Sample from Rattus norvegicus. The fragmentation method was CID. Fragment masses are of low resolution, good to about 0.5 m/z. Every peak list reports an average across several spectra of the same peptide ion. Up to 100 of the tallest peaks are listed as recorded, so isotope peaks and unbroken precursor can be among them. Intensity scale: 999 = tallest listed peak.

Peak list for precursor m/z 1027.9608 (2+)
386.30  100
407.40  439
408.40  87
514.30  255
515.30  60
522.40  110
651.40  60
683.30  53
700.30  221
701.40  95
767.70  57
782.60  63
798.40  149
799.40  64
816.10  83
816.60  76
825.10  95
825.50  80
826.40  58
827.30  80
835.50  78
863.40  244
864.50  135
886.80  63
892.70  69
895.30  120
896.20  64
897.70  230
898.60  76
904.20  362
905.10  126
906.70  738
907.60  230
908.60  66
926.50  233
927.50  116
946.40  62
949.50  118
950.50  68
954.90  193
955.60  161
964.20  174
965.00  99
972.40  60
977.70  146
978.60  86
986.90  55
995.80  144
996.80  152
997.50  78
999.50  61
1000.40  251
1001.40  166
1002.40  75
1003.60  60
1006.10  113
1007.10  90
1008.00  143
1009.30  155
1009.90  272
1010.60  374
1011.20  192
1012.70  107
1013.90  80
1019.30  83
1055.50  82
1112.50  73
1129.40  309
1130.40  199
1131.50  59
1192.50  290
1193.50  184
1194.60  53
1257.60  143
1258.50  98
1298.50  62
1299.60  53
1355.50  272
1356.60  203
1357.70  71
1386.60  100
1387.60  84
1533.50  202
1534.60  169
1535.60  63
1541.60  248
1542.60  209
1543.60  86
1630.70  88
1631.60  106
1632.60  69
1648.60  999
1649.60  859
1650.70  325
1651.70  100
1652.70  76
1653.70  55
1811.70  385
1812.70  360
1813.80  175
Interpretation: Q[-17.0265]HHQWYHEKFEDYPK
Match probability: 99%
Mods: cyclisation to pyroglutamate on Q1; Chemical formula: C97H123N25O26; Calculated monoisotopic mass: 2053.9071 Da; Matched intensity: 61%
Fragment assignments: 386.30 is b3; 407.40 is y3; 408.40 is y3 isotope; 514.30 is b4; 515.30 is b4 isotope; 522.40 is y4; 651.40 is y5; 683.30 is b5-NH3; 700.30 is b5; 701.40 is b5 isotope; 798.40 is y6; 799.40 is y6 isotope; 863.40 is b6; 864.50 is b6 isotope; 904.20 is y13²⁺; 906.70 is b13²⁺; 926.50 is y7; 927.50 is y7 isotope; 1000.40 is b7; 1001.40 is b7 isotope; 1055.50 is y8; 1112.50 is b8-NH3; 1129.40 is b8; 1130.40 is b8 isotope; 1192.50 is y9; 1193.50 is y9 isotope; 1257.60 is b9; 1258.50 is b9 isotope; 1355.50 is y10; 1356.60 is y10 isotope; 1386.60 is b10-H2O; 1387.60 is b10-H2O isotope; 1533.50 is b11; 1534.60 is b11 isotope; 1541.60 is y11; 1542.60 is y11 isotope; 1630.70 is b12-H2O; 1631.60 is b12-NH3; 1632.60 is b12-NH3 isotope; 1648.60 is b12; 1649.60 is b12 isotope; 1811.70 is b13; 1812.70 is b13 isotope